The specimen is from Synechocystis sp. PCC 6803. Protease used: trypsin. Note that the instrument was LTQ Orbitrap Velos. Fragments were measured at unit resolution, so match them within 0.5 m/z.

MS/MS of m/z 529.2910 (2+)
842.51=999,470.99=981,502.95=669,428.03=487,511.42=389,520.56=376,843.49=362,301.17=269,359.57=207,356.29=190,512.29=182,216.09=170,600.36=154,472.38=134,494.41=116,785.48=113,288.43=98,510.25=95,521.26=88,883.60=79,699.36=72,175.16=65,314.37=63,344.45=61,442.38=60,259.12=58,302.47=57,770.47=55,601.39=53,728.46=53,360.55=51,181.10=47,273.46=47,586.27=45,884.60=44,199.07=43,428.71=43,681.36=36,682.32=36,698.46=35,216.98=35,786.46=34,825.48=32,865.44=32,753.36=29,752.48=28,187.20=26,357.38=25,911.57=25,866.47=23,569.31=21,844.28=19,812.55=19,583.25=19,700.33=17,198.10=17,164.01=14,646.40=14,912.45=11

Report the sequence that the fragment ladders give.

The neutral mass is 1056.567 Da for the 2+ precursor at m/z 529.2910.

y series read C-terminus first; origin at water plus a proton (19.018):
y1 175.16: +156.14 = R
y2 288.43: +113.27 = L/I
y4 472.38: +183.95 = a gap, perhaps A + L/I, or P + S
y5 600.36: +127.98 = K/Q
y6 728.46: +128.10 = K/Q
y7 785.48: +57.02 = G
y8 842.51: +57.03 = G
Spacing between the final y ion and MH+: 215.06 = a gap, perhaps K/Q + S, or N + T

Beginning at a proton (1.007), read the b ions from the N-terminus:
b2 216.09: +215.08 = a gap, perhaps K/Q + S, or N + T
b ion 586.27: +370.18 = residues left unassigned
b ion 699.36: +113.09 = L/I
b ion 770.47: +71.11 = A
b ion 883.60: +113.13 = L/I
Delta mass, final b ion to full peptide (MH+ minus water): 155.96 = R

From these steps alone: {215.08}GG(K/Q)(K/Q)LALR. Any L could be I.

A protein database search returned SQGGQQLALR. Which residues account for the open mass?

SQ weighs 215.091, for the gap of 215.08.
Whole peptide: calculated 1056.568 Da, measured 1056.567.

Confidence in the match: 99%
Fragment assignments: 175.16 -> y1, 288.43 -> y2, 472.38 -> y4, 600.36 -> y5, 301.17 -> y5^2, 728.46 -> y6, 785.48 -> y7, 842.51 -> y8, 216.09 -> b2, 586.27 -> b6, 699.36 -> b7, 770.47 -> b8, 883.60 -> b9, 825.48 -> y8-NH3, 198.10 -> b2-H2O, 199.07 -> b2-NH3, 569.31 -> b6-NH3, 681.36 -> b7-H2O, 752.48 -> b8-H2O, 753.36 -> b8-NH3, 865.44 -> b9-H2O, 520.56 -> precursor-H2O^2, 521.26 -> precursor-NH3^2, 601.39 -> y5 isotope, 700.33 -> b7 isotope, 786.46 -> y7 isotope, 843.49 -> y8 isotope, 884.60 -> b9 isotope